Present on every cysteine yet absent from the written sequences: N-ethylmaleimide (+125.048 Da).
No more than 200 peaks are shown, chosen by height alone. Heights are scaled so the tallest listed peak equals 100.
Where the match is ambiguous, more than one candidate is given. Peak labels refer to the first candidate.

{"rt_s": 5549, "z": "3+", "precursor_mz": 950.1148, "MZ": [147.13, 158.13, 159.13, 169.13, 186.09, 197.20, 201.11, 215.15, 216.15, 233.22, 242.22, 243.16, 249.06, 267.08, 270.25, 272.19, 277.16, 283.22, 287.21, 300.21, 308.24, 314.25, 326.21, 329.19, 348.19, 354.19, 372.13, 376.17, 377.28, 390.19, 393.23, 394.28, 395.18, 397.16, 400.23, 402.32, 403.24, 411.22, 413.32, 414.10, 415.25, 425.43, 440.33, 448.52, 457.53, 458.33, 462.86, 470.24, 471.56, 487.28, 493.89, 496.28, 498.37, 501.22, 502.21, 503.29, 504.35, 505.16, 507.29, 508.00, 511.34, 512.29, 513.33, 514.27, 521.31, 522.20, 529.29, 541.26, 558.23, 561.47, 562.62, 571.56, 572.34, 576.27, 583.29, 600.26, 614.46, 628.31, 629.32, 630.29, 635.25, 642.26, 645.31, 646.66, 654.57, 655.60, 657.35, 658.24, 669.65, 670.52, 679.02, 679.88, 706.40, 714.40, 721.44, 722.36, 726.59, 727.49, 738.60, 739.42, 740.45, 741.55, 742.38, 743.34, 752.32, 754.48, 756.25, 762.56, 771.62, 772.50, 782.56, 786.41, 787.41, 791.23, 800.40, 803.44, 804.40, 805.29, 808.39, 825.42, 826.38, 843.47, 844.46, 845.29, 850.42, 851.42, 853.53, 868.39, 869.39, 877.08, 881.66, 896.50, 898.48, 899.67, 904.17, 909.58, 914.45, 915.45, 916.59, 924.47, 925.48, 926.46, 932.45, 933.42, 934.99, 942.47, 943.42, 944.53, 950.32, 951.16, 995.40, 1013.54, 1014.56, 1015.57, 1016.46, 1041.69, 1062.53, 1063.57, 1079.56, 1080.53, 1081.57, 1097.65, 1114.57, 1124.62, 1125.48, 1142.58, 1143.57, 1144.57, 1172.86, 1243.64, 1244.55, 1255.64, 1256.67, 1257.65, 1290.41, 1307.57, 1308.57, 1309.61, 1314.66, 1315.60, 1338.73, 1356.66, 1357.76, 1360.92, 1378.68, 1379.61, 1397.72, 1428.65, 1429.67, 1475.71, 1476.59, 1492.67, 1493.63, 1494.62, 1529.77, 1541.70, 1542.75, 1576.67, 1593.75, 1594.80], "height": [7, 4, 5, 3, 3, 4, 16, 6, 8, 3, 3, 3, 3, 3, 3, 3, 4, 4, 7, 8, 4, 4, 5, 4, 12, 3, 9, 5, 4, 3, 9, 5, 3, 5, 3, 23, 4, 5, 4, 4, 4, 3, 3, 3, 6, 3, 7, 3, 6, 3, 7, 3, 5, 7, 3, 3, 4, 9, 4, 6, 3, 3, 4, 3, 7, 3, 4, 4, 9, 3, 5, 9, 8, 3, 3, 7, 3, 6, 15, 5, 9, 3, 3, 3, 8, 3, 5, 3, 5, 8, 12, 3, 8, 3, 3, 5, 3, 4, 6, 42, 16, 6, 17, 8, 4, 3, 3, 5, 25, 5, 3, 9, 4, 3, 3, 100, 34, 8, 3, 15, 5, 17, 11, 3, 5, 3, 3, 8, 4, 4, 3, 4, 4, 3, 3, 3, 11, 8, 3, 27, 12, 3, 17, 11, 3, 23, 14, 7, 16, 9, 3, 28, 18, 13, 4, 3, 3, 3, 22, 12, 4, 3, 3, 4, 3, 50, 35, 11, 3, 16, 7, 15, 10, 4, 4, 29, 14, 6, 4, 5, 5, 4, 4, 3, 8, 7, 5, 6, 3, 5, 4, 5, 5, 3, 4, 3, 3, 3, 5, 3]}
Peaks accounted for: y1 +K (147.13) | y3 +M[Oxidation]V (393.23) | y4 +Q (521.31) | y5 +N (635.25) | y6 +A (706.40) | y7 +P (803.44) | y7^2 (402.32) | y8 +E (932.45) | y9 +F (1079.56) | y10 +C (1307.57) | y11 +A (1378.68) | y12 +N (1492.67) | y13 +T (1593.75) | b3 +AYH (372.13) | b4 +E (501.22) | b5 +Q (629.32) | b6 +L (742.38) | b7 +T (843.47) | b8 +V (942.47) | b9 +A (1013.54) | b10 +E (1142.58) | b11 +I (1255.64) | b12 +T (1356.66) | b12^2 (679.02) | b14 +NA (1541.70) | b14^2 (771.62) | y7-17 (786.41) | b7-18 (825.42) | b8-18 (924.47) | y8-18 or a8 (914.45) | y4 isotope (522.20) | b5 isotope (630.29) | b6 isotope (743.34) | y7-17 isotope (787.41) | y7 isotope (804.40) | b7 isotope (844.46) | y8 isotope (933.42) | b8 isotope (943.42) | b9 isotope (1014.56) | y9 isotope (1080.53) | b10 isotope (1143.57) | b11 isotope (1256.67) | y10 isotope (1308.57) | b12 isotope (1357.76) | y11 isotope (1379.61) | y12 isotope (1493.63) | b14 isotope (1542.75) | y13 isotope (1594.80)
Call: AYHEQLTVAEITNACFEPANQM[Oxidation]VK 99%
Modified residues: oxidation on M22; Formula: C124H190N32O41S2; Calculated mass: 2847.3208 Da; Matched intensity: 49%; Bonds covered: 20 of 23; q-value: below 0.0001; Precursor neutral mass: 2847.323 Da; Residues whose order the peaks leave open: A1-H3, M22-V23

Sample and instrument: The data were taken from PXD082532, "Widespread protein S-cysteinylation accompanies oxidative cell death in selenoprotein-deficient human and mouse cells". Organisms in this study: Homo sapiens and Mus musculus. Sample conditions: extract: in-gel tryptic digest. Digestion enzyme: trypsin. The fragmentation method was HCD, and the measurements were made on Orbitrap Fusion Lumos. MS2 resolution: low (0.5 m/z tolerance).